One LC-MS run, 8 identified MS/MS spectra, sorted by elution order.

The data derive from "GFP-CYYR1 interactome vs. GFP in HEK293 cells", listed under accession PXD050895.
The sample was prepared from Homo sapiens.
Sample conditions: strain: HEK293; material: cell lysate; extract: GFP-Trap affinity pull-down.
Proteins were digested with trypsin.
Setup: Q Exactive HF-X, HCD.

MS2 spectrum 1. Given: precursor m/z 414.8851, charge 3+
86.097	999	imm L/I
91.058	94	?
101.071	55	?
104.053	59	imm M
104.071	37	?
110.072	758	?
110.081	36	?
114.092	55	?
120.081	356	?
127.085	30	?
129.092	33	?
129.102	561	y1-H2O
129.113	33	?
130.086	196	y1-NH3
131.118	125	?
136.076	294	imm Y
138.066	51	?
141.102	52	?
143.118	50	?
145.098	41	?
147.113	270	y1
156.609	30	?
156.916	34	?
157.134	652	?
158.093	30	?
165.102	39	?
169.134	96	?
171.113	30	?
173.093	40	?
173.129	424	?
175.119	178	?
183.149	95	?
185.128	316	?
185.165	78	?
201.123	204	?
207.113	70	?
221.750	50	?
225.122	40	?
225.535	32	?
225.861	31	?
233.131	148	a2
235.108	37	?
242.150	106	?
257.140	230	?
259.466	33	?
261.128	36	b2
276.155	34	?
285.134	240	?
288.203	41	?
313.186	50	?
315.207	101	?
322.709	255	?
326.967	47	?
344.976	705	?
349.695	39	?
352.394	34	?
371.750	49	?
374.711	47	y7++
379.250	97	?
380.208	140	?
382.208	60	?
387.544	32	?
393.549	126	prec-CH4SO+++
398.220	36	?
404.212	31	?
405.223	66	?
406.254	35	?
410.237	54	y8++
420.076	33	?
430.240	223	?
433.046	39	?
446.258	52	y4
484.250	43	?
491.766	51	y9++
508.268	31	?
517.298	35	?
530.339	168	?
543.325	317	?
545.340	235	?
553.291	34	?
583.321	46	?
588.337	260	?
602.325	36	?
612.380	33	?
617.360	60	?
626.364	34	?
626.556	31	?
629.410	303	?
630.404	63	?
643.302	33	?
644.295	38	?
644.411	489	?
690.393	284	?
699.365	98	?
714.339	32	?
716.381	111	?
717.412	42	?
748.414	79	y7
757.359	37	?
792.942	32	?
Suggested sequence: M(ox)IYASSKDAIK - highly likely, 95%
Calculated monoisotopic mass: 1241.6326 Da | Matched intensity: 23% | Bond coverage: 5 of 10 | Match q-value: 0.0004
Likely also present: HFLPASR (2+, m/z 414.23): 175.119 is y1; 285.134 is b2; 398.220 is b3; 430.240 is y4; 543.325 is y5; 690.393 is y6

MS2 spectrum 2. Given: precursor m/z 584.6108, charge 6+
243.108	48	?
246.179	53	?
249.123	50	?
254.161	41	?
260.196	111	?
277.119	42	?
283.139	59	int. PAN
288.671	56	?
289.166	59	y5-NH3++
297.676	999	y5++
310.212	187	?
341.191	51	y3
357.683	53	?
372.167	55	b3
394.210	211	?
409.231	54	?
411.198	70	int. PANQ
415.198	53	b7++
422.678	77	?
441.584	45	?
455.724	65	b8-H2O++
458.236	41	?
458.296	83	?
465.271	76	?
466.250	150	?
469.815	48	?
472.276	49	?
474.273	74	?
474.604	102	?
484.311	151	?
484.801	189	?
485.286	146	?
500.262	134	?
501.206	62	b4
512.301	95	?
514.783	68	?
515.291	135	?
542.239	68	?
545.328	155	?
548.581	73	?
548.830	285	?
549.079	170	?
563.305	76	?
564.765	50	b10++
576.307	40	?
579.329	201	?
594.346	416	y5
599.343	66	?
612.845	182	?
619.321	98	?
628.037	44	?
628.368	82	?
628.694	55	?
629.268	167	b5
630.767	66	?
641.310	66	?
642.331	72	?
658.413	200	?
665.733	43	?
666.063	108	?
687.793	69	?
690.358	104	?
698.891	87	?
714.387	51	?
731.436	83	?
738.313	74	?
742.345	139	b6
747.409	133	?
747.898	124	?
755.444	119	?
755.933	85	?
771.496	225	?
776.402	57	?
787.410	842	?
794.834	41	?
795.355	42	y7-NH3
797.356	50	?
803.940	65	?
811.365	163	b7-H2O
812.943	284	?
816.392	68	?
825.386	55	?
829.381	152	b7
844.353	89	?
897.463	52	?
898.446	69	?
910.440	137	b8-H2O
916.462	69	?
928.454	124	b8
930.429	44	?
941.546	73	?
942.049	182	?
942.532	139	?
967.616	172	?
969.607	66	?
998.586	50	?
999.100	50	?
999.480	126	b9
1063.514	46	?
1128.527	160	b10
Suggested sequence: AYHEQLSVAEITNACFEPANQM(ox)VKCDPRHGK - highly likely, 90%
Calculated monoisotopic mass: 3501.6228 Da | Matched intensity: 27% | Bond coverage: 10 of 30 | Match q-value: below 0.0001

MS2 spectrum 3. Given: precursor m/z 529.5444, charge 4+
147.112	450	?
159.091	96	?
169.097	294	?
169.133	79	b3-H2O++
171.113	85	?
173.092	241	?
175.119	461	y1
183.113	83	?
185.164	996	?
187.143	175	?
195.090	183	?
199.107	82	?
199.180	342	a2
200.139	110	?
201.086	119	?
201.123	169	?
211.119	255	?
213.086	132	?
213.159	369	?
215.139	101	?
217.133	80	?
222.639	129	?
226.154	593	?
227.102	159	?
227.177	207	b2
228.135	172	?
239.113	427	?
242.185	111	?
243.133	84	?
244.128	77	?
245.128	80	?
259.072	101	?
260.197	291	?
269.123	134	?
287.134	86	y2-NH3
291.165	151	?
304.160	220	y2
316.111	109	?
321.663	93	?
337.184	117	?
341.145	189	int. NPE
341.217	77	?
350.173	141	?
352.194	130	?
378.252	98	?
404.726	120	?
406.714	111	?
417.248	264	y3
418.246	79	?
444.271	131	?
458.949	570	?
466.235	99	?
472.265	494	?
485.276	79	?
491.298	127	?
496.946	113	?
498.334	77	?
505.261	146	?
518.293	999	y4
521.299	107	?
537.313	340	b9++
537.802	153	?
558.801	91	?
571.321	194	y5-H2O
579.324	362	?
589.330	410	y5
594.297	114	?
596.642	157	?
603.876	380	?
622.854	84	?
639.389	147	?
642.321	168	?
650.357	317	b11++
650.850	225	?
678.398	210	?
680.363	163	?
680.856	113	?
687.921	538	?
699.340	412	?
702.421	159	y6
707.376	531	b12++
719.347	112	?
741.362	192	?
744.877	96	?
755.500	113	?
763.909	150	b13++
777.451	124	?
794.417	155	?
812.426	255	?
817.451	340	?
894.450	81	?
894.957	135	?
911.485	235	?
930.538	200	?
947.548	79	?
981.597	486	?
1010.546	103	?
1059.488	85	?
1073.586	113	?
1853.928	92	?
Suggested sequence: LLKGIDRYNPENLATLER - almost certain, 99%
Calculated monoisotopic mass: 2114.1484 Da | Matched intensity: 24% | Bond coverage: 9 of 17 | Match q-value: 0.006 | Species: Homo sapiens

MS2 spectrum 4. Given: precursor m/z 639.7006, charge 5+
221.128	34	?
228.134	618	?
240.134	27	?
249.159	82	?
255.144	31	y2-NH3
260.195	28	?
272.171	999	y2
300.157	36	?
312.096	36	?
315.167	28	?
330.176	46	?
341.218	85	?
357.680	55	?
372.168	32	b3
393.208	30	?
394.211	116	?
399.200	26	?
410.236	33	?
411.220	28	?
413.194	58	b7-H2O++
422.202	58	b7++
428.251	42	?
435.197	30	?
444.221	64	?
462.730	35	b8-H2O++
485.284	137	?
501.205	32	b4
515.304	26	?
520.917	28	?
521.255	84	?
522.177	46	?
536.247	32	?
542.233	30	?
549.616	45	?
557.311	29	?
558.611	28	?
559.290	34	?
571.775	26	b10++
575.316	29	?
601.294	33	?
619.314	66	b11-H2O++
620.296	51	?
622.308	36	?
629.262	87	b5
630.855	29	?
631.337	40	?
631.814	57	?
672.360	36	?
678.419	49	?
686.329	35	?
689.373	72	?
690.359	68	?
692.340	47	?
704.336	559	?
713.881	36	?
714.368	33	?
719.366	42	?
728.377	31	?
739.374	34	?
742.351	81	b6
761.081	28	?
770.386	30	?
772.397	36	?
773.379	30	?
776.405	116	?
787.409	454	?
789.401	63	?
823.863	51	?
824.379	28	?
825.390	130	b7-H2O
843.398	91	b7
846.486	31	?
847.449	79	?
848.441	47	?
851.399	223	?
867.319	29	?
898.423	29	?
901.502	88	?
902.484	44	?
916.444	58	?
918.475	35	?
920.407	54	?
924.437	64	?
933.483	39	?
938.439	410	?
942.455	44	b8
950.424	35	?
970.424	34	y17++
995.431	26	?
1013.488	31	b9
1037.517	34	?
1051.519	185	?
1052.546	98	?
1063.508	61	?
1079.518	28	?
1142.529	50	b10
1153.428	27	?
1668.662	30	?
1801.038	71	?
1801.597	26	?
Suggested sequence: AYHEQLTVAEITNACFEPANQM(ox)VKCDPR - highly likely, 90%
Calculated monoisotopic mass: 3193.4631 Da | Matched intensity: 24% | Bond coverage: 10 of 27 | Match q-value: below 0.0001 | Species: Homo sapiens
Likely also present: LNISFPATGCQK (2+, m/z 639.83): 228.134 is b2; 341.218 is b3; 428.251 is b4; 435.197 is y4; 536.247 is y5; 575.316 is b5; 704.336 is y7; 851.399 is y8; 938.439 is y9; 1051.519 is y10

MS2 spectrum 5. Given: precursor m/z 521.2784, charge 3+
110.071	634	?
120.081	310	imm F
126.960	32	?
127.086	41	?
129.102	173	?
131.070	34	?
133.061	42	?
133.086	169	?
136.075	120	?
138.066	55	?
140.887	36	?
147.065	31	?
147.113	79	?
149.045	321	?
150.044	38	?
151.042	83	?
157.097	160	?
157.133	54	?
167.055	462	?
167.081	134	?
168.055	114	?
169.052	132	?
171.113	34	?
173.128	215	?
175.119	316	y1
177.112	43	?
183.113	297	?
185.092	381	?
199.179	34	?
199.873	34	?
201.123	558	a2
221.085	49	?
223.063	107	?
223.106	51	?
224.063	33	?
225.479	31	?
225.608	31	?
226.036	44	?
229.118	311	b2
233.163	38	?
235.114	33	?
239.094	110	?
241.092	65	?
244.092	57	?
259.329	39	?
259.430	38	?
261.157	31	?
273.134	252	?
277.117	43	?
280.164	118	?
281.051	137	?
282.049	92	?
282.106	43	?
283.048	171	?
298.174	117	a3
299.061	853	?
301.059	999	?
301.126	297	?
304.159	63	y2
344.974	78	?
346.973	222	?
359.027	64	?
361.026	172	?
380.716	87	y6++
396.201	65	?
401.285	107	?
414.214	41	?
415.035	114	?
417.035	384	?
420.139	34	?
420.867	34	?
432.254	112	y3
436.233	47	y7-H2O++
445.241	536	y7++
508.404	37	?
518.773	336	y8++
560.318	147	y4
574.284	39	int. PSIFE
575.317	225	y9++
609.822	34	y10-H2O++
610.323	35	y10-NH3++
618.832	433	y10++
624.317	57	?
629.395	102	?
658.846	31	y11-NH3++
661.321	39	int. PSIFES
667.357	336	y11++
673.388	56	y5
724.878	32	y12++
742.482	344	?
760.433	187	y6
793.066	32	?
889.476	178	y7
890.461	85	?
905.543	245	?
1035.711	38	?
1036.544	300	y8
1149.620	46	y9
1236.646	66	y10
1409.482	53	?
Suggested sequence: LDPSIFESLQKER - almost certain, 99%
Calculated monoisotopic mass: 1560.8148 Da | Matched intensity: 33% | Bond coverage: 12 of 12 | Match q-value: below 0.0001 | Species: Homo sapiens
Likely also present: HYILDLLR (2+, m/z 521.80): 301.126 is b2; 401.285 is y3; 414.214 is b3; 629.395 is y5; 742.482 is y6; 905.543 is y7

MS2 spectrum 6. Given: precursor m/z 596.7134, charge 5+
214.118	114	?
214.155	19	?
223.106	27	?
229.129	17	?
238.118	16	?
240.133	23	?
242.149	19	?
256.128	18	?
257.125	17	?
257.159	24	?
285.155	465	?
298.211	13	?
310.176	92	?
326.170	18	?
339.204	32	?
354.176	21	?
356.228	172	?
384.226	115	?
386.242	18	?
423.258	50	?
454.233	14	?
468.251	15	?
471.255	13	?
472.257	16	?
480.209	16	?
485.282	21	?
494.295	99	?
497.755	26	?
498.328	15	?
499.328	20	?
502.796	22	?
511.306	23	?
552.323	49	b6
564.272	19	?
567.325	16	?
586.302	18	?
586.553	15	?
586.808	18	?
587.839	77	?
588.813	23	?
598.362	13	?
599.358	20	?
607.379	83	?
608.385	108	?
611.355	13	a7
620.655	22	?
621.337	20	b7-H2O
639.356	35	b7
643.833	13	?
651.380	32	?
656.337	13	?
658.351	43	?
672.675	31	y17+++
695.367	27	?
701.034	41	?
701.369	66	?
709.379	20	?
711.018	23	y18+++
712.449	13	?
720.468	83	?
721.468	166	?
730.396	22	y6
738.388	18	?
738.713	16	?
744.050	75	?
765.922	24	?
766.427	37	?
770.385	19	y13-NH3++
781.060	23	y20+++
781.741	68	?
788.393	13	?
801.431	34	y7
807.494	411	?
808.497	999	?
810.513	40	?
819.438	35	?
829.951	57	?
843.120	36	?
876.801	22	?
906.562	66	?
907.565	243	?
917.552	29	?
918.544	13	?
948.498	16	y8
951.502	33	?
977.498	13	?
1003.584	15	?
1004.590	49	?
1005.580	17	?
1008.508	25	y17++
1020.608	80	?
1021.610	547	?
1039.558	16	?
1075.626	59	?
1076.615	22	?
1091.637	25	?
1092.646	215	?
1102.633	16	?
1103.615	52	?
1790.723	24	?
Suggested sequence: RGGIPASPIDPFQSRLDSHFAGLFTHR - highly likely, 90%
Calculated monoisotopic mass: 2978.5264 Da | Matched intensity: 5% | Bond coverage: 7 of 26 | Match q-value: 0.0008 | Species: Homo sapiens
Likely also present: VANVSLLALYK (2+, m/z 595.86): 285.155 is b3; 310.176 is y2; 423.258 is y3; 471.255 is b5; 494.295 is y4; 607.379 is y5; 807.494 is y7; 906.562 is y8; 1020.608 is y9; 1091.637 is y10

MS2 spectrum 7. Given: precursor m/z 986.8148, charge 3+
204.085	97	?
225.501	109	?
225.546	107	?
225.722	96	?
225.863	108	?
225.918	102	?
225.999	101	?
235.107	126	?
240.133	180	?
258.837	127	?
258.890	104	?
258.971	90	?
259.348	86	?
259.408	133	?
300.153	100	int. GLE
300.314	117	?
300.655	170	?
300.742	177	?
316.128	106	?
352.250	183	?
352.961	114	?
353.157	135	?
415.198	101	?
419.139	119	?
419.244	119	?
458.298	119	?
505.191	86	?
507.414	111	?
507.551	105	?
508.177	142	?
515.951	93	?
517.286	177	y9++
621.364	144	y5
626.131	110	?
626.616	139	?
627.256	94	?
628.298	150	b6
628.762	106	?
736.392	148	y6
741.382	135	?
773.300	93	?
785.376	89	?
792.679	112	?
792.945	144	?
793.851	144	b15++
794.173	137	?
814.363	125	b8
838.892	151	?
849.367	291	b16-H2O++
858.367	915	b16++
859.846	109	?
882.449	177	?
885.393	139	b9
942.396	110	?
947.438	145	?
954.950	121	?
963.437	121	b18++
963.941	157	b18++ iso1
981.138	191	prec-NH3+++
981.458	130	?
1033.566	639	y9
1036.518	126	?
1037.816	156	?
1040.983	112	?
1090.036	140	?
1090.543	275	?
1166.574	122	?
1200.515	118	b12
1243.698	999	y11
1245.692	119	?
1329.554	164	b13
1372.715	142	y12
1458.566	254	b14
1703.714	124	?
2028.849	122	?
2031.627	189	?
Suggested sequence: GRGLEDGEAGEEEEKEPLPSLDVFLSR - highly likely, 90%
Calculated monoisotopic mass: 2957.4254 Da | Matched intensity: 42% | Bond coverage: 11 of 26 | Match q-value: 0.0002 | Species: Homo sapiens

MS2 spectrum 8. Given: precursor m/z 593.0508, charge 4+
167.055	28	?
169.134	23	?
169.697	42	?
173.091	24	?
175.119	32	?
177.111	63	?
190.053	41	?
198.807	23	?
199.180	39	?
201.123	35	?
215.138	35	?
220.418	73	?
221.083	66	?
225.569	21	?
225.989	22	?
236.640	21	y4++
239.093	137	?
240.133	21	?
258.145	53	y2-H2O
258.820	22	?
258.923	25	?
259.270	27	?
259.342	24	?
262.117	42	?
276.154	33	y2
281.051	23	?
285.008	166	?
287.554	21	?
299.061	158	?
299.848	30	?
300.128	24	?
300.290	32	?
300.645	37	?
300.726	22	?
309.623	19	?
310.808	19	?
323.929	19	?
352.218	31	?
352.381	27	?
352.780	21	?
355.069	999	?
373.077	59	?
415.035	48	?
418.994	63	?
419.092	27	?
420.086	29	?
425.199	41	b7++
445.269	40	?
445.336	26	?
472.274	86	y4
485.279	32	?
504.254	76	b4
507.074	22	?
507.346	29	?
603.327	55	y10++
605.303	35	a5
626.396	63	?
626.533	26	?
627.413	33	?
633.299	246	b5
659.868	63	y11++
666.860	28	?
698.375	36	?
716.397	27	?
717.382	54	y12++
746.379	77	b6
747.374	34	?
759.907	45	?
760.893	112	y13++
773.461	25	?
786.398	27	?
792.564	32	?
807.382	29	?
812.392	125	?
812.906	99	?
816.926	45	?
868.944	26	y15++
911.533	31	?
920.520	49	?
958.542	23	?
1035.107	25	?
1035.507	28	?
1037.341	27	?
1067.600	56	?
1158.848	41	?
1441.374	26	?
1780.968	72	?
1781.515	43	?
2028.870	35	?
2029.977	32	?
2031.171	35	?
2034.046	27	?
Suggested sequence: ARFEELCSDLFRSTLEPVEK - highly likely, 90%
Calculated monoisotopic mass: 2368.1733 Da | Matched intensity: 19% | Bond coverage: 9 of 19 | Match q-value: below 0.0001